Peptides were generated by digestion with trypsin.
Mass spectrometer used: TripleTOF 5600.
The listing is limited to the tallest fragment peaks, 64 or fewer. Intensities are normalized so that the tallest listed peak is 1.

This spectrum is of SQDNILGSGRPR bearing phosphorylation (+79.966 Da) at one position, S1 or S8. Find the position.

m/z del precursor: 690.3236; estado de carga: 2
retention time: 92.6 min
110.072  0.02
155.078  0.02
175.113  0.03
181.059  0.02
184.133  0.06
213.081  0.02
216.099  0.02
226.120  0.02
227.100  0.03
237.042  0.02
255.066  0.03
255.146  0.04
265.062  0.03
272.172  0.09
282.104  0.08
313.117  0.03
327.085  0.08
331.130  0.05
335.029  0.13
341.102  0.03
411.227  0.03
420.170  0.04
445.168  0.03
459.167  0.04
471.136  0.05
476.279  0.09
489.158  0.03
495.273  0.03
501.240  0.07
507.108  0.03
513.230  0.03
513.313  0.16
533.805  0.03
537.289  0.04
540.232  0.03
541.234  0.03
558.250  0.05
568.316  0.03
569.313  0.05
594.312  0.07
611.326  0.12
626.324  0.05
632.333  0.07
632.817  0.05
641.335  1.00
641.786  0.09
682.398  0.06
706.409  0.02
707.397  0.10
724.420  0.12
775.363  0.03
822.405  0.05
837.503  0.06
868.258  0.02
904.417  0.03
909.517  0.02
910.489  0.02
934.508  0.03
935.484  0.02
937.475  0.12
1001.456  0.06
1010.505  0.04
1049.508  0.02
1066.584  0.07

The site that agrees with b3+ at 331.130, b5+ at 558.250 and y7+ at 822.405 is S8 and not S1. Site: S8. Peptide: SQDNILGS[Phospho]GRPR.

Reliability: very strong, 99%
Ions assigned:
216.099  b2+
255.146  y2-NH3+
272.172  y2+
313.117  b3-H2O+
331.130  b3+
445.168  b4+
476.279  y9-H3PO4++
540.232  b5-H2O+
541.234  b5-NH3+
558.250  b5+
611.326  y6-H3PO4+
641.335  precursor-H3PO4++
724.420  y7-H3PO4+
822.405  y7+
837.503  y8-H3PO4+
935.484  y8+
1010.505  b10-H3PO4+
1049.508  y9+
1066.584  y10-H3PO4+